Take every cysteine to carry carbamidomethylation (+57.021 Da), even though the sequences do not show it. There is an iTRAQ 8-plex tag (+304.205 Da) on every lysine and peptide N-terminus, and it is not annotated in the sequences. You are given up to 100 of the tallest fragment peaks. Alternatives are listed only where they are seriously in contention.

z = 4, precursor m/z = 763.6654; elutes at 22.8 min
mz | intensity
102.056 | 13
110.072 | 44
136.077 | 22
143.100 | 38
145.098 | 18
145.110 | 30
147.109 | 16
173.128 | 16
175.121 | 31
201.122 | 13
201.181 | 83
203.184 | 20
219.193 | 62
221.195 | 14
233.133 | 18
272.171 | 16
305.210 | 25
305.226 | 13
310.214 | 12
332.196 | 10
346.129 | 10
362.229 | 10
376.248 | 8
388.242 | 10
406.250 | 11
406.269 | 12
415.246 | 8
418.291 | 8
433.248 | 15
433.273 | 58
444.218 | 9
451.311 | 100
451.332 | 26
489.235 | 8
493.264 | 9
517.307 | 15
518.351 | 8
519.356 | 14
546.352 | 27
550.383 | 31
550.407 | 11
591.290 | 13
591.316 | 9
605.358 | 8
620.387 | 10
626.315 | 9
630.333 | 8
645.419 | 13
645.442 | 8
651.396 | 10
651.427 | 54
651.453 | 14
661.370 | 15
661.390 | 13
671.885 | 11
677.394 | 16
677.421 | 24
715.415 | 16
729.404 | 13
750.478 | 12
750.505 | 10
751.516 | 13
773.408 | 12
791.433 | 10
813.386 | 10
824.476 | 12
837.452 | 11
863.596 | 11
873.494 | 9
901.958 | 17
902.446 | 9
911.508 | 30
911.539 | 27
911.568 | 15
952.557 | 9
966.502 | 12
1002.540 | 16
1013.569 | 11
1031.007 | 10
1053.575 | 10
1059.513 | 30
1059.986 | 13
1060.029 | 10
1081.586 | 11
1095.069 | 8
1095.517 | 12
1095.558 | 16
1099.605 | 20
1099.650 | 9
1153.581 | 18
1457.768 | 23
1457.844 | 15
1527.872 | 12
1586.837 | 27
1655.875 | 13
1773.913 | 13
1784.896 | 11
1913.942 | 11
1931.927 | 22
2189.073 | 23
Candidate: QIVQNLRGEN(+0.98)ESEEQ(+0.98)GAIVTVK
Reliability: 0.85
Runners-up: QIVQNLRGEN(+0.98)ESEEQGAIVTVK via the M+1 peak, 0.05
PTMs: deamidation on N10 and deamidation on Q15; Formula: C116[13C]14H219N35[15N]2O46; Share of listed intensity explained: 32%; Bonds covered: 16 of 21; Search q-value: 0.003
Labelled peaks under the best match: imm E at 102.056, whole tag at 305.210, b1 at 433.273, y1 at 451.311, a2 at 518.351, b2 at 546.352, y2 at 550.383, b3 at 645.419, y3 at 651.427, b9^2 at 671.885, b10^2 at 729.404, y4 at 750.505, b12^2 at 837.452, y5 at 863.596, b13^2 at 901.958, b14^2 at 966.502, b15^2 at 1031.007, b16^2 at 1059.513, b11 at 1586.837, b12-18 at 1655.875, b13-18 at 1784.896, b14-18 at 1913.942, b14 at 1931.927, b17 at 2189.073

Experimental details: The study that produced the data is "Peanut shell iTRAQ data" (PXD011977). The sample derives from Arachis hypogaea. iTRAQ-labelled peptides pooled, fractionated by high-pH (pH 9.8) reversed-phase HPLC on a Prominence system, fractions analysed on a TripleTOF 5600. Sample conditions: run type: fraction series; material: shell; extract: high-pH reversed-phase peptide fraction; itraq channels: mixed treatment conditions. Proteolysis was carried out with trypsin. What were the spectra measured on? TripleTOF 5600.